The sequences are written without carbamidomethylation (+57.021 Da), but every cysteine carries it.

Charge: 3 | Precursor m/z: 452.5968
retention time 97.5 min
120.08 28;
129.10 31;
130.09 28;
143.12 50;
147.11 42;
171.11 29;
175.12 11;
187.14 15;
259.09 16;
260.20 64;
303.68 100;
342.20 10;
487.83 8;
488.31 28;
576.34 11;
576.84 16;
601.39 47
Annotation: y1 +K = 147.11; y2 +I = 260.20; y4 +LD = 488.31; y5 +L = 601.39; b2 +AV = 171.11; y1-18 = 129.10; y1-17 = 130.09; a2 = 143.12; int EE = 259.09; int LLD = 342.20
Rank 1: AVEELNVLLDIK
ID confidence: good
PTMs: none | Theoretical neutral mass: 1354.7708 Da | Mass error: -1.6 ppm | Explained intensity: 65% | Bond coverage: 5 of 11 | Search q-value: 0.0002 | Protein: Galactokinase (galK, P96993) | Residues: 234-245 | Species: Streptococcus mutans | Stretches of unproven order: A1-V2, E3-V7, L9-D10

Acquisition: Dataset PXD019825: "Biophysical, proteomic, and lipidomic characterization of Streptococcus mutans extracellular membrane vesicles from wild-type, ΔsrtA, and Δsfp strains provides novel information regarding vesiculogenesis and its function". Sampled organism(s): Streptococcus mutans serotype C. Proteolysis was carried out with trypsin. MS/MS acquired on Q Exactive HF.